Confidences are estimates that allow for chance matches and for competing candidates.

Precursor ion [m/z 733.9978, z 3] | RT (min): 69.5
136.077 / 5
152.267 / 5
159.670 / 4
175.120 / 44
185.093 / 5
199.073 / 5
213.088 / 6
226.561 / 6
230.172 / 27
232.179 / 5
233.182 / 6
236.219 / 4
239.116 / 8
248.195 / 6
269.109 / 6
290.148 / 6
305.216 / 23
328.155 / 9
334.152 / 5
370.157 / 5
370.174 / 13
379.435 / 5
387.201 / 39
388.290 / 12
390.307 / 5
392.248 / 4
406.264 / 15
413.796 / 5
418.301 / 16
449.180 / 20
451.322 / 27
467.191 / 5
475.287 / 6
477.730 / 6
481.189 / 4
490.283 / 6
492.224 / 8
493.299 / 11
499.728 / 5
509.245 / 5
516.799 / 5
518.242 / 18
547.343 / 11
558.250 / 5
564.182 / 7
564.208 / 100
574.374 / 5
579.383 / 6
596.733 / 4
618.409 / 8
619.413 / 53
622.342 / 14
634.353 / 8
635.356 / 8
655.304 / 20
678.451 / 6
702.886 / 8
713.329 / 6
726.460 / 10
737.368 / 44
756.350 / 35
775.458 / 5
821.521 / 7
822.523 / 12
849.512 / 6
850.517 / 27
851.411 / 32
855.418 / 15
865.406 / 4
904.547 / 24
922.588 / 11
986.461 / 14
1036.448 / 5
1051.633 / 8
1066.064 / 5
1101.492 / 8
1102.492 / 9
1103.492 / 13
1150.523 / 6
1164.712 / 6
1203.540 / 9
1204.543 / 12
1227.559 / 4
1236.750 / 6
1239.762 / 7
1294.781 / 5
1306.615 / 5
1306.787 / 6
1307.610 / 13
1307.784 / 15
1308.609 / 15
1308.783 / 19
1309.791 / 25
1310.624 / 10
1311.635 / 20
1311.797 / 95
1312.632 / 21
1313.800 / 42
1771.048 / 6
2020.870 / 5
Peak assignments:
mz,ion
175.120,y1+ +R
290.148,y2+ +D
387.201,y3+ +P
518.242,y4+ +M
655.304,y5+ +H
328.155,y5++
756.350,y6+ +T
855.418,y7+ +V
986.461,y8+ +M
1101.492,y9+ +D
406.264,b1+ +[+304.2071]-T
493.299,b2+ +S
622.342,b3+ +E
737.368,b4+ +D
851.411,b5+ +N
370.174,y3-NH3+
475.287,b2-H2O+
1150.523,b8-CH4SO+
370.157,int THM
481.189,int HMPD
305.216,cleaved tag
1102.492,y9+ isotope
1103.492,y9+ 2nd isotope
Assignment: [+304.2071]-TSEDNM[+15.9949]TDMVTHMPDR
Confidence in the match: 99%
Molecular formula: C81[13C]7H143N23[15N]2O34S3; Calculated mass: 2198.9567 Da; Intensity explained: 30%; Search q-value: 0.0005; Protein match: Rho GTPase-activating protein 23 (Arhgap23, Q69ZH9); Taxon: Mus musculus; Order taken from the database: M6-T7

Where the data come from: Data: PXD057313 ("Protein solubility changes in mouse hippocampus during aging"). The analysed material came from Mus musculus. Sample details: run type: fraction series; material: hippocampus; fraction: 15. Digest: trypsin. Which instrument and fragmentation? Orbitrap Exploris 480 and HCD.